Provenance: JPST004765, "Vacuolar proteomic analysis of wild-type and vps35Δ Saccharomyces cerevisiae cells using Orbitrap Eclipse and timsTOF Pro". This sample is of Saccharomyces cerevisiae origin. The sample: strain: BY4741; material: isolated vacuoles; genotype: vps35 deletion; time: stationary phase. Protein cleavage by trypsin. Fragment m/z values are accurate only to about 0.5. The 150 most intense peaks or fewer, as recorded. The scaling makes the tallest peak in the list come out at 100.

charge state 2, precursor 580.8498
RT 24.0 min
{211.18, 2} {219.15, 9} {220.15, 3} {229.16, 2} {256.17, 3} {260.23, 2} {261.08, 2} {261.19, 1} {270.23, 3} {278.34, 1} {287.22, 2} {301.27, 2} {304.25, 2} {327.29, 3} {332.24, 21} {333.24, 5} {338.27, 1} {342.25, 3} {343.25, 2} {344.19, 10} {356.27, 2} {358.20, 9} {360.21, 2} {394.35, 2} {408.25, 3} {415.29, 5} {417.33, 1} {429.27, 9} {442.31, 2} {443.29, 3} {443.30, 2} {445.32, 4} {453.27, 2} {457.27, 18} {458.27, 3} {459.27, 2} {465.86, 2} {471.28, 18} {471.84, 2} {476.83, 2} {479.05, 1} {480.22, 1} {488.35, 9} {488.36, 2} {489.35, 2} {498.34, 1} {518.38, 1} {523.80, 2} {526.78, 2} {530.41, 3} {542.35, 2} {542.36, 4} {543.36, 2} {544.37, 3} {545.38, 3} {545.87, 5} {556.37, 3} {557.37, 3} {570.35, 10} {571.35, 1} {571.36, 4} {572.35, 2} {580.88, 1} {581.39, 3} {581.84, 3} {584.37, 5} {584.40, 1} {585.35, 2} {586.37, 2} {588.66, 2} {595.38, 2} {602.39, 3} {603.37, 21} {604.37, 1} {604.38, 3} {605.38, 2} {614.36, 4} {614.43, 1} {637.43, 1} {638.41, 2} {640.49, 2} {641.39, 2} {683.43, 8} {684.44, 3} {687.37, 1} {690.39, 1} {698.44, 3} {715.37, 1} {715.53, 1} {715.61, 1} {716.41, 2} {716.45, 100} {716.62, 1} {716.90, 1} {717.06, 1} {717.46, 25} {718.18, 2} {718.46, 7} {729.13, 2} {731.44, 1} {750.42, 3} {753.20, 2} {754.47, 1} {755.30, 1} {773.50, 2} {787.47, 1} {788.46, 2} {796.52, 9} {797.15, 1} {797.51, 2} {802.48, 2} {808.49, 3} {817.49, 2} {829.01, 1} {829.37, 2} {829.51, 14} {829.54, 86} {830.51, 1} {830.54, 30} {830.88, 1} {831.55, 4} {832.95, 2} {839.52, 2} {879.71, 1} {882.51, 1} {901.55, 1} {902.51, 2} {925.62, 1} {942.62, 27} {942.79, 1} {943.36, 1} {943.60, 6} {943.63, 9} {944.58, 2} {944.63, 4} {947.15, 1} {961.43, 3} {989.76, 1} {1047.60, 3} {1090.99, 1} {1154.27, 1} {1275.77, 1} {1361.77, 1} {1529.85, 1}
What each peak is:
| m/z | ion |
|---|---|
| 260.23 | y2 |
| 488.35 | y4 |
| 603.37 | y5 |
| 716.45 | y6 |
| 829.54 | y7 |
| 415.29 | y7++ |
| 942.62 | y8 |
| 471.84 | y8++ |
| 219.15 | b2 |
| 332.24 | b3 |
| 445.32 | b4 |
| 802.48 | b7 |
| 342.25 | y3-NH3 |
| 471.28 | y4-NH3 |
| 586.37 | y5-NH3 |
| 698.44 | y6-H2O |
| 530.41 | a5 |
| 604.37 | y5 isotope |
| 830.51 | y7 isotope |
Interpretation: AFIILDEVIK - confident
Mods: none
Molecular formula: C56H93N11O15
Mass error: -0.2 ppm
Intensity explained: 46%
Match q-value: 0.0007
Species: Saccharomyces cerevisiae
Observed mass: 1159.685 Da
Termini: one end was not made by the enzyme
Order not fixed by the main ion series: A1-F2, I9-K10